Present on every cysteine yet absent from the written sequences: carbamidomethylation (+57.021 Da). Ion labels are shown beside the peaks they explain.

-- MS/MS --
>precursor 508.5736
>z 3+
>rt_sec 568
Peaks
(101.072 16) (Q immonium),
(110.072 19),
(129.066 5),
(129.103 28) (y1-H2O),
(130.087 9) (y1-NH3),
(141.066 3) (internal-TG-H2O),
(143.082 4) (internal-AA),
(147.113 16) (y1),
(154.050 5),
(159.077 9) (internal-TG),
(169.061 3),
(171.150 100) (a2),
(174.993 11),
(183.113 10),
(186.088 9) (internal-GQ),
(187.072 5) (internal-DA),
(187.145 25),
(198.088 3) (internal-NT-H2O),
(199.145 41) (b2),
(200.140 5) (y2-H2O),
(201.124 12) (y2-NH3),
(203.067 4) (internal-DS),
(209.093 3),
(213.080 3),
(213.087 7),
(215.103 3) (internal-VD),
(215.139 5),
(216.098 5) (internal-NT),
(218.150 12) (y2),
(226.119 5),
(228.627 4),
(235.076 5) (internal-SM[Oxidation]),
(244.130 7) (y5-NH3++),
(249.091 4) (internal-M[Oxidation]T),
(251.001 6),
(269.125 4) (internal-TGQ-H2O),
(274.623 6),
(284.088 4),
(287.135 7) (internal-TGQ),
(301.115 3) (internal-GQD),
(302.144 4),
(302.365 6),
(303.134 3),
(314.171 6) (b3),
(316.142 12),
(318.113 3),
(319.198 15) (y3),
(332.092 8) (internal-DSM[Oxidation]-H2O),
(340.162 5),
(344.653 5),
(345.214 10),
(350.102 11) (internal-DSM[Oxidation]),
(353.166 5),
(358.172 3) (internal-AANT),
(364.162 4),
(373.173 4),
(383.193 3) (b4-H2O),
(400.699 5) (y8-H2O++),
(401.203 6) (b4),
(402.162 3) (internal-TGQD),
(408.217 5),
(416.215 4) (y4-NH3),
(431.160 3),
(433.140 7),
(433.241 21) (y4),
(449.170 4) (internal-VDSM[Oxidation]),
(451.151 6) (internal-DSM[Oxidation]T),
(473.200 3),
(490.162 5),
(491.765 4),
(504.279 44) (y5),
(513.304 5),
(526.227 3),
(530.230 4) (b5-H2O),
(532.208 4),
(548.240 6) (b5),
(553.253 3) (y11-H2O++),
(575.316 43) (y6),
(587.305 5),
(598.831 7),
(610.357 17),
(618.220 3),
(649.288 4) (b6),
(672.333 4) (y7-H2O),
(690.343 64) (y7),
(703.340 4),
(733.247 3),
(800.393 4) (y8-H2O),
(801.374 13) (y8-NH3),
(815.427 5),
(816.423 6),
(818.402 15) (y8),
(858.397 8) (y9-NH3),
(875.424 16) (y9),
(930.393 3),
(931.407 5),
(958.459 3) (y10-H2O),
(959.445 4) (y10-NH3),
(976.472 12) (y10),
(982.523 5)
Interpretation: VVDSM[Oxidation]TGQDAANTAK (0.99)
Mods: oxidation on M5
Cleavages seen: 13 of 14
Protein match: Signal recognition particle protein (ffh, A0AAP3HFS4)
Termini: one end was not made by the enzyme
Stretches of unproven order: none

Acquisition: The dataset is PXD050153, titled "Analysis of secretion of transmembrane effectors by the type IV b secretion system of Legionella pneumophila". Organism of origin: Legionella pneumophila. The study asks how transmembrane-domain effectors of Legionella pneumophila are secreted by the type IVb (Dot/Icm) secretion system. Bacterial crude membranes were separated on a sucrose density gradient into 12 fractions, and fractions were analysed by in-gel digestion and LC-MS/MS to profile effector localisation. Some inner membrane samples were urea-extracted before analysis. For digestion, trypsin was used. Note that the data were acquired on Q Exactive with HCD fragmentation.